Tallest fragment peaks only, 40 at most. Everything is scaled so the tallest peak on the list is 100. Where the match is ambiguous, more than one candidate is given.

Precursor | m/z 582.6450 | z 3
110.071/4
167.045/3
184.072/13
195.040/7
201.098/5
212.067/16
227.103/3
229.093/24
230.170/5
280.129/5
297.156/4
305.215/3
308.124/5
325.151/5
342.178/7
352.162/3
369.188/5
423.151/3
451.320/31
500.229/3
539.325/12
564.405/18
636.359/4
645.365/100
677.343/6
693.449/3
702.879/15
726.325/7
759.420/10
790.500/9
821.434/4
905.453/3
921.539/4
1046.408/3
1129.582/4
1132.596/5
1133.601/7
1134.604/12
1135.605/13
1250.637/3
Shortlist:
#1 NNLDPDRMPEIK(+304.21) 0.99
Molecular formula: C68[13C]7H125N19[15N]2O24S
Calculated monoisotopic mass: 1744.9103 Da
Mass error: +1.7 ppm
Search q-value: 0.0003
Source protein: Ecto-ADP-ribosyltransferase 3 (Art3, Q8R2G4)
Organism: Mus musculus
Order not fixed by the main ion series: P5-D6
Peak annotations:
451.32 → y1
564.41 → y2
693.45 → y3
790.50 → y4
921.54 → y5
539.33 → y6²⁺
645.37 → y8²⁺
702.88 → y9²⁺
759.42 → y10²⁺
229.09 → b2
342.18 → b3
636.36 → y8-H2O²⁺
212.07 → b2-NH3
325.15 → b3-NH3
201.10 → a2
227.10 → internal PE
369.19 → internal PDR
500.23 → internal PDRM
726.33 → internal PDRMPE
305.22 → cleaved tag

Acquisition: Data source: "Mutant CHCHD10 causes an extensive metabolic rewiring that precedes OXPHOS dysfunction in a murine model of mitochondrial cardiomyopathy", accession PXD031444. The sample derives from Mus musculus. The sample: material: heart. The protein sample was treated with trypsin for digestion. Run on Orbitrap Fusion Lumos, fragmented with HCD.